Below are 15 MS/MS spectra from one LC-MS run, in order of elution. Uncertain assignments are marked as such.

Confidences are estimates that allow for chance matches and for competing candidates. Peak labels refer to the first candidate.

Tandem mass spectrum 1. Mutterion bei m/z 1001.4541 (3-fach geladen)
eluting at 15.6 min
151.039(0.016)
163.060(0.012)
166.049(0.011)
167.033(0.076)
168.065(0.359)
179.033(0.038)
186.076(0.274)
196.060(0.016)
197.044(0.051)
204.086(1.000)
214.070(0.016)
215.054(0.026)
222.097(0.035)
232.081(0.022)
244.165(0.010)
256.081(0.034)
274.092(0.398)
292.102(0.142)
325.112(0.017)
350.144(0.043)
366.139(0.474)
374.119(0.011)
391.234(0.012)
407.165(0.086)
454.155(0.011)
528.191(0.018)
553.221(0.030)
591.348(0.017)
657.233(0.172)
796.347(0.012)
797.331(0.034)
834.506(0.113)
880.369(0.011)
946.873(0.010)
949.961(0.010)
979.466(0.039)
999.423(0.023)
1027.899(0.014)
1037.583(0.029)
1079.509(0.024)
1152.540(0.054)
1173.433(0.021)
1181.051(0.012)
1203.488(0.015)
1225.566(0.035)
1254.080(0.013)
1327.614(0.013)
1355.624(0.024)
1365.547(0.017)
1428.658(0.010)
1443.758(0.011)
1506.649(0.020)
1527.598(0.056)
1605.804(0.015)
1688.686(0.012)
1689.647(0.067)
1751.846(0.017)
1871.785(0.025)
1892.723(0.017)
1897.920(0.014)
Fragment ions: no assignments
First choice: none found

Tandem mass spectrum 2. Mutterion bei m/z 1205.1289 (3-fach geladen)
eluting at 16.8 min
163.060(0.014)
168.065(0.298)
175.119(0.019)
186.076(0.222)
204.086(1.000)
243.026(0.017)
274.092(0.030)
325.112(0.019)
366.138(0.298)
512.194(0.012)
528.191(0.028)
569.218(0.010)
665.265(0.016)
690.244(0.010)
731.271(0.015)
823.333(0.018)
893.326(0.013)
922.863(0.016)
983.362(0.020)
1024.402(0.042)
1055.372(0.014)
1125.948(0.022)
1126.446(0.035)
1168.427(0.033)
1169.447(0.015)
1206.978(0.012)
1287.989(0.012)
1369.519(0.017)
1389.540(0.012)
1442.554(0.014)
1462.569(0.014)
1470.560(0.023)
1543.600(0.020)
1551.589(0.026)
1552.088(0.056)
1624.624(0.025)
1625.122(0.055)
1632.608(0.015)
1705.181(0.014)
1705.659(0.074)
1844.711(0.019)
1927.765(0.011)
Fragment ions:
175.12	y1 +R
665.27	y5
823.33	y7 +GT
983.36	y8 +C[+57.0215]
168.07	oxonium HexNAc-2H2O
186.08	oxonium HexNAc-H2O
204.09	oxonium HexNAc
366.14	oxonium HexHexNAc
512.19	oxonium HexHexNAcFuc
528.19	oxonium Hex2HexNAc
922.86	Y0(2+)
1024.40	Y1(2+)
1125.95	Y2(2+)
1206.98	Y3(2+)
1287.99	Y4(2+)
1844.71	Y0
1126.45	Y2(2+) iso1
First choice: FAN[+1768.6395]NTEGQC[+57.0215]GTC[+57.0215]TNDR
Estimated confidence: 0.90
Alternatives: nothing close

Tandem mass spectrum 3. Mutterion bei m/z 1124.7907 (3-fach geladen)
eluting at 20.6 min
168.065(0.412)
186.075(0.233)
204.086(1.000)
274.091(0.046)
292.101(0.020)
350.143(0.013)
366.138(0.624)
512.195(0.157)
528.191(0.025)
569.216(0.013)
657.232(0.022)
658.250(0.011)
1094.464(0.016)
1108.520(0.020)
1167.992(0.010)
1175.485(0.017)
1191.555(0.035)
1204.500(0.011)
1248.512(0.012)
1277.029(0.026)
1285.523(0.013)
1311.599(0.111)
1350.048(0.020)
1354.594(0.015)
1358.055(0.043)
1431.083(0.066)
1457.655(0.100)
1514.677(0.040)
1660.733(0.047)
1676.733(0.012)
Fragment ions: no assignments
First choice: no reliable match

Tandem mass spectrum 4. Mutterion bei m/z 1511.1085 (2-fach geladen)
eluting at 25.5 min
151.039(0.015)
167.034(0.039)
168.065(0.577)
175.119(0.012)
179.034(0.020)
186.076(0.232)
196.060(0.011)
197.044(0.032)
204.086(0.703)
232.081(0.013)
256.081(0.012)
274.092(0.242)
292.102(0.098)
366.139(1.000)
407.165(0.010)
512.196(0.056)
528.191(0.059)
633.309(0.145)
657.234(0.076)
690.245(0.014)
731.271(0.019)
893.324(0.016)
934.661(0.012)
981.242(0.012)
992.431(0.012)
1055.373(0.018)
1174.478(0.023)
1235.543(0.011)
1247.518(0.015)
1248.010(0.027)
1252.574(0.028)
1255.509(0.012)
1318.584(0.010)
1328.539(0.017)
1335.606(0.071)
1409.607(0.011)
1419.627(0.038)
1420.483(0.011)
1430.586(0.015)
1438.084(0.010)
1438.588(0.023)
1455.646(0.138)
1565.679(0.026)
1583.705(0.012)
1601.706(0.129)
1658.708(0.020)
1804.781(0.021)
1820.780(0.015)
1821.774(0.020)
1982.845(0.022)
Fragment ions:
175.12	y1 +R
633.31	y5
168.07	oxonium HexNAc-2H2O
186.08	oxonium HexNAc-H2O
204.09	oxonium HexNAc
366.14	oxonium HexHexNAc
512.20	oxonium HexHexNAcFuc
528.19	oxonium Hex2HexNAc
1252.57	Y0
1455.65	Y1
1601.71	Y1+Fuc
1658.71	Y2
1804.78	Y2+Fuc
1820.78	Y3
1982.85	Y4
1821.77	Y3 iso1
First choice: NFTAADWGQSR, glycosylated (about 1769 Da of glycan, composition uncertain)
Estimated confidence: 0.90
Alternatives: nothing close

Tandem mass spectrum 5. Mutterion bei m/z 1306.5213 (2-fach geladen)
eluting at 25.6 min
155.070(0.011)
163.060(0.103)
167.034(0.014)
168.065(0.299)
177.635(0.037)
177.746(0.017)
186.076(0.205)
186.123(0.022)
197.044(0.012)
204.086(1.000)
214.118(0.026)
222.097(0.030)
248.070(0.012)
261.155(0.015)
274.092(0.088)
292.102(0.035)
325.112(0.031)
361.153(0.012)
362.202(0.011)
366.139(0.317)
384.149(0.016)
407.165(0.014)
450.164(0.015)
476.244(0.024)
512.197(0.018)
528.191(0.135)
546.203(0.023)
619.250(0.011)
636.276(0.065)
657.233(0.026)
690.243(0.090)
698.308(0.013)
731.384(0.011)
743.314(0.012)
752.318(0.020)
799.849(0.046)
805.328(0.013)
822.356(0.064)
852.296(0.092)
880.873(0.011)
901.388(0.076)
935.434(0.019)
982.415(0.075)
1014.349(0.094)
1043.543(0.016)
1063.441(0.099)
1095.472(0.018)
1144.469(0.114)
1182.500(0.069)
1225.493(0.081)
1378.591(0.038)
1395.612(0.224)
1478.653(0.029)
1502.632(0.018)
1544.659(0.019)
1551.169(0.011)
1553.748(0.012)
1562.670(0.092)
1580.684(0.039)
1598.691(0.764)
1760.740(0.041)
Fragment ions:
261.16	y2 +NK
362.20	y3 +T
476.24	y4 +N
636.28	y5 +C[+57.0215]
822.36	y6 +W
935.43	y7 +L
1095.47	y8 +C[+57.0215]
1182.50	y9 +S
214.12	b2 +NV
619.25	y5-NH3
805.33	y6-NH3
743.31	b6-NH3
186.12	a2
168.07	oxonium HexNAc-2H2O
186.08	oxonium HexNAc-H2O
204.09	oxonium HexNAc
366.14	oxonium HexHexNAc
528.19	oxonium Hex2HexNAc
698.31	Y0(2+)
799.85	Y1(2+)
901.39	Y2(2+)
982.42	Y3(2+)
1063.44	Y4(2+)
1144.47	Y5(2+)
1395.61	Y0
1598.69	Y1
248.07	internal-SC[+57.0215]
361.15	internal-SC[+57.0215]L
First choice: NVSC[+57.0215]LWC[+57.0215]NTNK with an N-glycan of about 1216 Da, composition not settled
Estimated confidence: 0.90
Alternatives: nothing close

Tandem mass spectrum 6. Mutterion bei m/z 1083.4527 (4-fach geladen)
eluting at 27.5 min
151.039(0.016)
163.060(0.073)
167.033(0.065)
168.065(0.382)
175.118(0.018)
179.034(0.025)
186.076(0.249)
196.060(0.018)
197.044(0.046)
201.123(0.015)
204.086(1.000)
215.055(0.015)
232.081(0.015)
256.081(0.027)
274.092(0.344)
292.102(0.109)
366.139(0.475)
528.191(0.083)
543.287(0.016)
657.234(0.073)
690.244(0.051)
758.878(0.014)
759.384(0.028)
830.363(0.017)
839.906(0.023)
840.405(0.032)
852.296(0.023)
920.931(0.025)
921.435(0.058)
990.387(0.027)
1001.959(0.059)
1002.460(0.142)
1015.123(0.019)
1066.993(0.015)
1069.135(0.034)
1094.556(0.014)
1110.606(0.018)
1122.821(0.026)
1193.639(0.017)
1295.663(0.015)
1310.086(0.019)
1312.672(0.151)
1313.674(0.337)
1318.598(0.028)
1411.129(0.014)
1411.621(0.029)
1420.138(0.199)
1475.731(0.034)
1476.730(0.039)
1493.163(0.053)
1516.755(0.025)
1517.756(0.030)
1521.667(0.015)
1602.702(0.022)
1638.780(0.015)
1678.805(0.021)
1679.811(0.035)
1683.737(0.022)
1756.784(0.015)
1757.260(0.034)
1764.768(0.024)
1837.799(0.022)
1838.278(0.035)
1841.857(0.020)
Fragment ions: no assignments
First choice: none found

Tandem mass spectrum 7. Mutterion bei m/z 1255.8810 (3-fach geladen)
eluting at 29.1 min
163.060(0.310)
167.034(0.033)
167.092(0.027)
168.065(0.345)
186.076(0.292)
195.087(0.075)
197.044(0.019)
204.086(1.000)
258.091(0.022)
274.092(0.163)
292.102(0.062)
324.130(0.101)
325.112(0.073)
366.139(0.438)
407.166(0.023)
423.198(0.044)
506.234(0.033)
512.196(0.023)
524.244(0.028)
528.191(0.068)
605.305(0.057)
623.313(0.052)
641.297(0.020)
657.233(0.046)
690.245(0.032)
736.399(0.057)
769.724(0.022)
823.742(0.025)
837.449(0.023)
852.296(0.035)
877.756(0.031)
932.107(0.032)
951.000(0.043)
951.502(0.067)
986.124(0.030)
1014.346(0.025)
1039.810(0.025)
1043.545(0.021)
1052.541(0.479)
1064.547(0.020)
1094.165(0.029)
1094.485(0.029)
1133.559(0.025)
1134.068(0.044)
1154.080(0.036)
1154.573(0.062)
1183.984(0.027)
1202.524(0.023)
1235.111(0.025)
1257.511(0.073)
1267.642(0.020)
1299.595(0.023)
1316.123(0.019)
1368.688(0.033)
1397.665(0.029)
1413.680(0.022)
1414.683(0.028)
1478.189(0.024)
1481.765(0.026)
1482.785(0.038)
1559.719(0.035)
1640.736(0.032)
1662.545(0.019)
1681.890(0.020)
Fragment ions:
1064.55	y11
195.09	b2 +GH
324.13	b3 +E
423.20	b4 +V
524.24	b5 +T
623.31	b6 +V
736.40	b7 +L
837.45	b8 +T
1482.79	b15
506.23	b5-H2O
605.31	b6-H2O
167.09	a2
168.07	oxonium HexNAc-2H2O
186.08	oxonium HexNAc-H2O
204.09	oxonium HexNAc
366.14	oxonium HexHexNAc
528.19	oxonium Hex2HexNAc
769.72	Y2(3+)
823.74	Y3(3+)
877.76	Y4(3+)
951.00	Y0(2+)
1052.54	Y1(2+)
1154.08	Y2(2+)
1235.11	Y3(2+)
1316.12	Y4(2+)
951.50	Y0(2+) iso1
1154.57	Y2(2+) iso1
First choice: GHEVTVLTSSASTLVNASK plus an N-glycan near 1865 Da; its composition is open
Estimated confidence: 0.90
Alternatives: nothing close

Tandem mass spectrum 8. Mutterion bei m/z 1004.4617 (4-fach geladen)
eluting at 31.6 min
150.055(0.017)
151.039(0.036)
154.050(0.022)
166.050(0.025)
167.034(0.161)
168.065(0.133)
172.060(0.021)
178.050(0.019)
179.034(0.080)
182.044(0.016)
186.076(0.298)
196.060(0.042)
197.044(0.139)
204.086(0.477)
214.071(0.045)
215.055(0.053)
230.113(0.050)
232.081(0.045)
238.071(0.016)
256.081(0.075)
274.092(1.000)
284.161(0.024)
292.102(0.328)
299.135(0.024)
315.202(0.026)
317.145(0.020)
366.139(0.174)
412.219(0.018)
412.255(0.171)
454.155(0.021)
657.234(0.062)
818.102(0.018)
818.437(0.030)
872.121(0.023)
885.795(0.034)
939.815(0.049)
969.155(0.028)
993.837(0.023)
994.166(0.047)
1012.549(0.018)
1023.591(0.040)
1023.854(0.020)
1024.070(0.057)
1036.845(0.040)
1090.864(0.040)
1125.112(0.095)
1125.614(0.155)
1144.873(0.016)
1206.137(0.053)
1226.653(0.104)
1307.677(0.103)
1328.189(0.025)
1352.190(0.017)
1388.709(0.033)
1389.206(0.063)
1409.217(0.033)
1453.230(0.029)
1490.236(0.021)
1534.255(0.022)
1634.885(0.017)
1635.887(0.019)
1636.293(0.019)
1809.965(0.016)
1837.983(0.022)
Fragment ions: no assignments
First choice: none found

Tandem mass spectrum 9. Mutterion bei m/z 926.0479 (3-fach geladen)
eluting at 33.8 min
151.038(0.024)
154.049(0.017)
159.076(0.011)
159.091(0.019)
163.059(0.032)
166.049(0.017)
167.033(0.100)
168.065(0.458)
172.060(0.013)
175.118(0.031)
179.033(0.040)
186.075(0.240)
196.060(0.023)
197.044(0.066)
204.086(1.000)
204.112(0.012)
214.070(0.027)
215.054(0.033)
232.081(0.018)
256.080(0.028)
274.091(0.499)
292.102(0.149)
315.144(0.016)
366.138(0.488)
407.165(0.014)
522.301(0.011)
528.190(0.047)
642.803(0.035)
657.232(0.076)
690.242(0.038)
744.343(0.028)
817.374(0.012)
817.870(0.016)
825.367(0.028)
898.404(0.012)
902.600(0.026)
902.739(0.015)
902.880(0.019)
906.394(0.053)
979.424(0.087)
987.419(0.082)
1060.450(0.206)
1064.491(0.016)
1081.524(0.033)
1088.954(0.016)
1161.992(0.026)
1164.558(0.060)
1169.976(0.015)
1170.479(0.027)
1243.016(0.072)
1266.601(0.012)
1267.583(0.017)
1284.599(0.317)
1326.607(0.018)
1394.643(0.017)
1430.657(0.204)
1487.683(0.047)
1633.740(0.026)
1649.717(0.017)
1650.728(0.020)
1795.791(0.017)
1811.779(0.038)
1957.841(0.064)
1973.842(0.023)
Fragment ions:
175.12	y1 +R
522.30	y4 +FTV
315.14	b2 +WQ
168.07	oxonium HexNAc-2H2O
186.08	oxonium HexNAc-H2O
204.09	oxonium HexNAc
274.09	oxonium NeuAc-H2O
292.10	oxonium NeuAc
366.14	oxonium HexHexNAc
528.19	oxonium Hex2HexNAc
642.80	Y1(2+)
657.23	oxonium HexHexNAcNeuAc
744.34	Y2(2+)
817.37	Y2+Fuc(2+)
825.37	Y3(2+)
906.39	Y4(2+)
987.42	Y5(2+)
1081.52	Y0
1284.60	Y1
1430.66	Y1+Fuc
1487.68	Y2
1633.74	Y2+Fuc
1649.72	Y3
1811.78	Y4
1973.84	Y5
159.09	W immonium
817.87	Y2+Fuc(2+) iso1
1650.73	Y3 iso1
First choice: WQMN[+1694.6027]FTVR
Estimated confidence: 0.90
Alternatives: nothing close

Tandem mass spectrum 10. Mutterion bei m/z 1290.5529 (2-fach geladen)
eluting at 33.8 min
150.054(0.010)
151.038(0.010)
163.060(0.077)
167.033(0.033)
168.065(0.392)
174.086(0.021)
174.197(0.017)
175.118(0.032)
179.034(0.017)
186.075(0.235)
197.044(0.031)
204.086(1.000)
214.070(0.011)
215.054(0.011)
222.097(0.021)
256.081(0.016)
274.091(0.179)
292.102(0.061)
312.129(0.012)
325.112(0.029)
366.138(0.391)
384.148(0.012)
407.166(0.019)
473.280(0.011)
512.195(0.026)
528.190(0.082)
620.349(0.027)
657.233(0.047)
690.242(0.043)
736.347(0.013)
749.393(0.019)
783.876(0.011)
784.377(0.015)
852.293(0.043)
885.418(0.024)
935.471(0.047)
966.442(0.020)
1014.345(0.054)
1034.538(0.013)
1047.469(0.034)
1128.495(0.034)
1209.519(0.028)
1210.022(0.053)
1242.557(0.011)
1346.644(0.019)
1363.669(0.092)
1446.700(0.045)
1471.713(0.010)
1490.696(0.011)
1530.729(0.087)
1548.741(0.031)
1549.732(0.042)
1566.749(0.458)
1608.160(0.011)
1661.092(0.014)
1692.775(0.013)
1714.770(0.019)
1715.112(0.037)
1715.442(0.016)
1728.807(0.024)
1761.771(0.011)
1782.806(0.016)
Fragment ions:
175.12	y1 +R
473.28	y4 +ANI
620.35	y5 +F
749.39	y6 +E
935.47	y7 +W
1034.54	y8 +V
312.13	b3-H2O
168.07	oxonium HexNAc-2H2O
186.08	oxonium HexNAc-H2O
204.09	oxonium HexNAc
366.14	oxonium HexHexNAc
528.19	oxonium Hex2HexNAc
783.88	Y1(2+)
885.42	Y2(2+)
966.44	Y3(2+)
1047.47	Y4(2+)
1128.50	Y5(2+)
1363.67	Y0
1566.75	Y1
784.38	Y1(2+) iso1
First choice: NNTVWEFANIR plus an N-glycan near 1216 Da; its composition is open
Estimated confidence: 0.90
Alternatives: nothing close

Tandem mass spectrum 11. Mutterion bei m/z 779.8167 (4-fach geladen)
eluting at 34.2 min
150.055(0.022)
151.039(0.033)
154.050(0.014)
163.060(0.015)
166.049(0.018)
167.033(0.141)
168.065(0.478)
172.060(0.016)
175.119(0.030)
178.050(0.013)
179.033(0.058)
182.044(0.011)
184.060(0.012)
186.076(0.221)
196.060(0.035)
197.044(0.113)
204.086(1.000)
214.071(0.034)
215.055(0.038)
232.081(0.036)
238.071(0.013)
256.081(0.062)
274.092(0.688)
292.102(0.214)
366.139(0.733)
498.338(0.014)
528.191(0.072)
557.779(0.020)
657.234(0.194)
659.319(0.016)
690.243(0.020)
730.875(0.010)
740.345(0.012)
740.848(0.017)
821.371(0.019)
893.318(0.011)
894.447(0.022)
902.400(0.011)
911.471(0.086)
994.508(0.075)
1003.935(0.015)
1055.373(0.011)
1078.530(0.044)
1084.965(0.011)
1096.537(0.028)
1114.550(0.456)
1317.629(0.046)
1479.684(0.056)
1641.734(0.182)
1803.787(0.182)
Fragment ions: no assignments
First choice: unidentified

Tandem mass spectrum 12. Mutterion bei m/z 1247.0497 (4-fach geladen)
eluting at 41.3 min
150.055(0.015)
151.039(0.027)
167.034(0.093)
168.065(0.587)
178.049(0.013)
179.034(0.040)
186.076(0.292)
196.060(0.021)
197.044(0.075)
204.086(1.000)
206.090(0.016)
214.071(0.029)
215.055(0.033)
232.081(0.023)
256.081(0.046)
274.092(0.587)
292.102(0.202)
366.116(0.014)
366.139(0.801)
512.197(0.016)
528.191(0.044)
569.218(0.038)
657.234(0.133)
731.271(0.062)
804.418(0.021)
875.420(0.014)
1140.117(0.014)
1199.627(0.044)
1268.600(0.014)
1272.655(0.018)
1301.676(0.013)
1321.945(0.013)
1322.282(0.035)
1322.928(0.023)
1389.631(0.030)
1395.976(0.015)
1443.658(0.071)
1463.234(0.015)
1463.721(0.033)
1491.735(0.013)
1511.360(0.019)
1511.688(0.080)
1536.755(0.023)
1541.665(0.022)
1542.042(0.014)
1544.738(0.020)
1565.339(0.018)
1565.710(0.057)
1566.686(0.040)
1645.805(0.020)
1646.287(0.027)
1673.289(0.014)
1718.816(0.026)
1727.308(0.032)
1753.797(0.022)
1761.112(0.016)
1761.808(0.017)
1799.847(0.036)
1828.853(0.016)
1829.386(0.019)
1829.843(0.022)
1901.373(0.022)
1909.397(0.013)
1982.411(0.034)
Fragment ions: no assignments
First choice: unidentified

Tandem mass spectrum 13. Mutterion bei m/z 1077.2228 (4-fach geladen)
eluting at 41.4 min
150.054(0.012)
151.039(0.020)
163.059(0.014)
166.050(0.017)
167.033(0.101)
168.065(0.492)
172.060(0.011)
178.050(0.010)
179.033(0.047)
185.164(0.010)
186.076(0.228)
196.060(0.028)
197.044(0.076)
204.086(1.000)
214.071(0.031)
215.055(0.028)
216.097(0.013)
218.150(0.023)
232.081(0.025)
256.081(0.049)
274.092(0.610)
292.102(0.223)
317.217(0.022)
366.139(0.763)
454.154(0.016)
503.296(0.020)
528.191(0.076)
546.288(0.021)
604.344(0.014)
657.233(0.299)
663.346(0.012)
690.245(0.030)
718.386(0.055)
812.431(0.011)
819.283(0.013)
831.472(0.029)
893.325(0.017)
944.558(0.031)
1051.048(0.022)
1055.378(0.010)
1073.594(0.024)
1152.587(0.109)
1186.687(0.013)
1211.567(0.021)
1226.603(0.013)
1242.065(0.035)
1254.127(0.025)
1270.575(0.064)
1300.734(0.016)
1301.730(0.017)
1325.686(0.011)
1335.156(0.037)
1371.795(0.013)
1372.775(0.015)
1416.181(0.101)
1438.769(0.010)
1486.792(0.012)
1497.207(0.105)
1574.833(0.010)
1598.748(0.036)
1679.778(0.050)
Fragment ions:
218.15	y2 +AK
317.22	y3 +V
503.30	y4 +W
604.34	y5 +T
718.39	y6 +N
831.47	y7 +I
944.56	y8 +L
1073.59	y9 +E
1186.69	y10 +L
1300.73	y11 +N
1486.79	y13 +DA
185.16	a2
168.07	oxonium HexNAc-2H2O
186.08	oxonium HexNAc-H2O
204.09	oxonium HexNAc
274.09	oxonium NeuAc-H2O
292.10	oxonium NeuAc
366.14	oxonium HexHexNAc
528.19	oxonium Hex2HexNAc
657.23	oxonium HexHexNAcNeuAc
1051.05	Y0(2+)
1152.59	Y1(2+)
1254.13	Y2(2+)
1335.16	Y3(2+)
1416.18	Y4(2+)
1497.21	Y5(2+)
216.10	internal-NT
1301.73	y11 iso1
First choice: VLSN[+2204.7724]NSDANLELINTWVAK
Estimated confidence: 0.90
Alternatives: nothing close

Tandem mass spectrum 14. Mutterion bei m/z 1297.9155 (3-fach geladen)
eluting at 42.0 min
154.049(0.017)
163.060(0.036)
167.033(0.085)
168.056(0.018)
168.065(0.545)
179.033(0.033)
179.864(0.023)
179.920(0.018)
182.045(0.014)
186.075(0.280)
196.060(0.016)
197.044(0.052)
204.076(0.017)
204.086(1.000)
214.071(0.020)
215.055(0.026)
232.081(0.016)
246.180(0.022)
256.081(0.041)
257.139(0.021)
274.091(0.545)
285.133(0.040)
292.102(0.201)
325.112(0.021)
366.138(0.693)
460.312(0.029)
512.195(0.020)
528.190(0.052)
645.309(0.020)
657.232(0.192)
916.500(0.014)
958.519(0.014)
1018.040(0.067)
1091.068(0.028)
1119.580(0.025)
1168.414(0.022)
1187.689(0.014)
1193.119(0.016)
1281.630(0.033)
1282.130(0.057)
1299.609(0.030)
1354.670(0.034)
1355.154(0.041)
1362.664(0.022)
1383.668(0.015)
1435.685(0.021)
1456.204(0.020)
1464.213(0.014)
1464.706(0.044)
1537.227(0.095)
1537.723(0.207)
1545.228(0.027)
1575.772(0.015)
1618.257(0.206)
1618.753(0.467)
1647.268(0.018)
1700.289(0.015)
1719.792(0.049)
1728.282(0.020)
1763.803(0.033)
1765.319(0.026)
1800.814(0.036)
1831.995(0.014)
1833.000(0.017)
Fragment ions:
246.18	y2 +VK
460.31	y4 +TI
1187.69	y11
285.13	b2 +HF
645.31	b5 +FNV
1354.67	b12-H2O
257.14	a2
168.07	oxonium HexNAc-2H2O
186.08	oxonium HexNAc-H2O
204.09	oxonium HexNAc
274.09	oxonium NeuAc-H2O
292.10	oxonium NeuAc
366.14	oxonium HexHexNAc
512.20	oxonium HexHexNAcFuc
528.19	oxonium Hex2HexNAc
657.23	oxonium HexHexNAcNeuAc
916.50	Y0(2+)
1018.04	Y1(2+)
1091.07	Y1+Fuc(2+)
1119.58	Y2(2+)
1281.63	Y4(2+)
1362.66	Y5(2+)
1832.00	Y0
1282.13	Y4(2+) iso1
1833.00	Y0 iso1
First choice: HFFN[+2059.7349]VSDELALVTIVK
Estimated confidence: 0.90
Alternatives: nothing close

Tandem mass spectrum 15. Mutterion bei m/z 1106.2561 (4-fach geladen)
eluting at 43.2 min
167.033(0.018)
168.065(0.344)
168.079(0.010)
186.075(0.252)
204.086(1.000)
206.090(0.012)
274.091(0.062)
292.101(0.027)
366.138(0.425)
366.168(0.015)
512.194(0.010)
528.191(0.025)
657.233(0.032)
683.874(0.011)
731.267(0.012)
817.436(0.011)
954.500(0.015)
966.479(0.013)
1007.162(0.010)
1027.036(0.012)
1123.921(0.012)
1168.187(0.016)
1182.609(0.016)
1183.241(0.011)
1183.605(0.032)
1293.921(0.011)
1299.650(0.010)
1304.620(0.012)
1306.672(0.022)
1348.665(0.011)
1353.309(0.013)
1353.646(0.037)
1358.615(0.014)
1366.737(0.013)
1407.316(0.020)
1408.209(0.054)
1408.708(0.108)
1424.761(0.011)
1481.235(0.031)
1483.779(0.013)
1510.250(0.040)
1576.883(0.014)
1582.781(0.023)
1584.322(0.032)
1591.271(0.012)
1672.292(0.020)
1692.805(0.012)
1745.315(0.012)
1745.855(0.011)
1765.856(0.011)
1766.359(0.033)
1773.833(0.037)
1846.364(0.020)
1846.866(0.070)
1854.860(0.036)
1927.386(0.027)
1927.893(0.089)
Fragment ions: no assignments
First choice: none found

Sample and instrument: Proteins were digested with trypsin. Fragmentation: HCD.